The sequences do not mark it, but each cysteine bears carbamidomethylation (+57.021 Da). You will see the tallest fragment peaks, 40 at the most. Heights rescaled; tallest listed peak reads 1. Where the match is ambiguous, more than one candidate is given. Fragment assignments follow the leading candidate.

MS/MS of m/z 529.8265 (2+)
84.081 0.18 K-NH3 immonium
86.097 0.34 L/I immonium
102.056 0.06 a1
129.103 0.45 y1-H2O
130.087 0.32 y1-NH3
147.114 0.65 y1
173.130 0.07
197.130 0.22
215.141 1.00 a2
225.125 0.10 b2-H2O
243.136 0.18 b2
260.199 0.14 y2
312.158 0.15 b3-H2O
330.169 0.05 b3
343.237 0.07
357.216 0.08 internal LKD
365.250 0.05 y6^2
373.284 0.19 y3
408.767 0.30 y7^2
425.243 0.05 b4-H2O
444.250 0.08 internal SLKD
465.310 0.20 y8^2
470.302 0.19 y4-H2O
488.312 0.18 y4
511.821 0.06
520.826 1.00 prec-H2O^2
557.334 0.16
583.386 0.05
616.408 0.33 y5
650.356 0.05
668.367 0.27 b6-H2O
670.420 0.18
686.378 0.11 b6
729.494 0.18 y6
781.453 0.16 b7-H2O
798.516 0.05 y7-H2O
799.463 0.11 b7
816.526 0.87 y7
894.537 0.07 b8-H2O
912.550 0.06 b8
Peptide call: ELSLKDLLK [0.99]
Mass error: +0.1 ppm | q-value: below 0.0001 | Order not shown by the fragments: none

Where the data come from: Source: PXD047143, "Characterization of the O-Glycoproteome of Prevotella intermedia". Sample species: Prevotella intermedia ATCC 25611 = DSM 20706. Sample conditions: strain: ATCC 25611. The peptides come from proteins digested with trypsin. Run on Orbitrap Fusion Lumos.